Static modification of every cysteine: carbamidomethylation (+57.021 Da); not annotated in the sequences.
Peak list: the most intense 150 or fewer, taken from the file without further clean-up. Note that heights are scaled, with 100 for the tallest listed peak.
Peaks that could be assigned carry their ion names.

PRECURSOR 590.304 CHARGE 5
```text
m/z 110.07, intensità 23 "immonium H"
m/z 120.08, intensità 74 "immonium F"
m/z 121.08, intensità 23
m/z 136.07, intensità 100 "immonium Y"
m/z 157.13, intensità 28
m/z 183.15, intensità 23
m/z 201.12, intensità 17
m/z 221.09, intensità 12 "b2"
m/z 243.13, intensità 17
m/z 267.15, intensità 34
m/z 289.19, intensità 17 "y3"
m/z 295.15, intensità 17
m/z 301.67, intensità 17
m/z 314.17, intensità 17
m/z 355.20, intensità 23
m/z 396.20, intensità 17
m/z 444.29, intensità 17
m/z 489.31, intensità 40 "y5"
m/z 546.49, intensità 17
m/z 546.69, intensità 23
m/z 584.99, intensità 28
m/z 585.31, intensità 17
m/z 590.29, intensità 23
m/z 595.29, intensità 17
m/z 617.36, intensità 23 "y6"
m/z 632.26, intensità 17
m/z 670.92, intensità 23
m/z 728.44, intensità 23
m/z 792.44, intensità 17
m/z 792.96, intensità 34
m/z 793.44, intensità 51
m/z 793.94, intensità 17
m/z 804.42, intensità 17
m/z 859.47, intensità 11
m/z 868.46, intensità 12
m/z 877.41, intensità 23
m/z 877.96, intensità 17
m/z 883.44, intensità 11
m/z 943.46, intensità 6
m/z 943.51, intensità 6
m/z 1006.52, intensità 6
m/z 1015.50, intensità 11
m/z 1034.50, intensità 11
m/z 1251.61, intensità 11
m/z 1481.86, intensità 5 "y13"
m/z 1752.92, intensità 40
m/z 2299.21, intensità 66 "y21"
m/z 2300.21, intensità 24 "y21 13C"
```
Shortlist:
* YGPSLMPGGHPDAWPHIKEIFQSIAAK [possible, 60%]
Neutral mass: 2946.484 Da

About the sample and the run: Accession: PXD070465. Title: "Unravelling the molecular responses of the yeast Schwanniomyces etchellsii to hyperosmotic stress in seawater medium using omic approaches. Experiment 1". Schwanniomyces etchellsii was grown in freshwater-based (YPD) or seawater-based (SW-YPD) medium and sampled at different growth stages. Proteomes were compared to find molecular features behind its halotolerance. Cells lysed, protein cleaned on 1D SDS-PAGE gel, trypsin digestion; nanoLC C18, 45 min gradient, TripleTOF 6600plus in SWATH mode, spectral library from gel slices. Conditions of this sample: organism: Schwanniomyces etchellsii; strain: CECT 11406; material: yeast cells. Digested with trypsin. Spectra were acquired on TripleTOF 6600+.